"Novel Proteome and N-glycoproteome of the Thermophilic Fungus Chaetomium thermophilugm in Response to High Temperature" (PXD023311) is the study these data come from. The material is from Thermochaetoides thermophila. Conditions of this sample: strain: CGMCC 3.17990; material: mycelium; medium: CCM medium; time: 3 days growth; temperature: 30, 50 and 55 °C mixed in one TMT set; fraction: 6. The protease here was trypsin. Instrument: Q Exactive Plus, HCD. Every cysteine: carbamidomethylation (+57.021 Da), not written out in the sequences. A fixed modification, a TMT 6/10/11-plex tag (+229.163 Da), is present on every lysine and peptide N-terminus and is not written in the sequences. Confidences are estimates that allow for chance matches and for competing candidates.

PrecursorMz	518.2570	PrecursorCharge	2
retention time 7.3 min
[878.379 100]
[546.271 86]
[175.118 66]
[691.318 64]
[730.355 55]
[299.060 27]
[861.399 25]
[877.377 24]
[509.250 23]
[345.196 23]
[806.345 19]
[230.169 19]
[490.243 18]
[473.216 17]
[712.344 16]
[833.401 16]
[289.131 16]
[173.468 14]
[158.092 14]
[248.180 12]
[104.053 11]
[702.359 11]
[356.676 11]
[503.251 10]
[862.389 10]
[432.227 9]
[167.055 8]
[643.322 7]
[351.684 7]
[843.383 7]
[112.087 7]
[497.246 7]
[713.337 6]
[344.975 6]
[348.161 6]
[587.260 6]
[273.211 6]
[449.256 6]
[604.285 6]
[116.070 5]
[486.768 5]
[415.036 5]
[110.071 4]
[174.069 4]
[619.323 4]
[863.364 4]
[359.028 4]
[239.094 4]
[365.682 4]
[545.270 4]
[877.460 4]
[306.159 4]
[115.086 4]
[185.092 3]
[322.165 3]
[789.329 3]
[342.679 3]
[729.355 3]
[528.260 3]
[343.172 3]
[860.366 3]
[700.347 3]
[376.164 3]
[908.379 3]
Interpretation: DSNPSMR (prob. 99%)
Elemental formula: C38[13C]4H71N12[15N]O15S
Monoisotopic mass: 1034.5018 Da
Error: -2.3 ppm
Share of listed intensity explained: 60%
Observed mass: 1034.499 Da
Stretches of unproven order: none
Fragment matches:
* 104.053 = imm(M)
* 112.087 = imm(R-NH3)
* 158.092 = y1-NH3
* 175.118 = y1
* 185.092 = internal-PS
* 230.169 = whole tag
* 289.131 = y2-NH3
* 306.159 = y2
* 345.196 = b1
* 376.164 = y3-NH3
* 432.227 = b2
* 473.216 = y4-NH3
* 490.243 = y4
* 509.250 = parent-H2O²⁺
* 528.260 = b3-H2O
* 546.271 = b3
* 587.260 = y5-NH3
* 604.285 = y5
* 643.322 = b4
* 691.318 = y6
* 702.359 = a5
* 712.344 = b5-H2O
* 730.355 = b5
* 833.401 = a6
* 843.383 = b6-H2O
* 861.399 = b6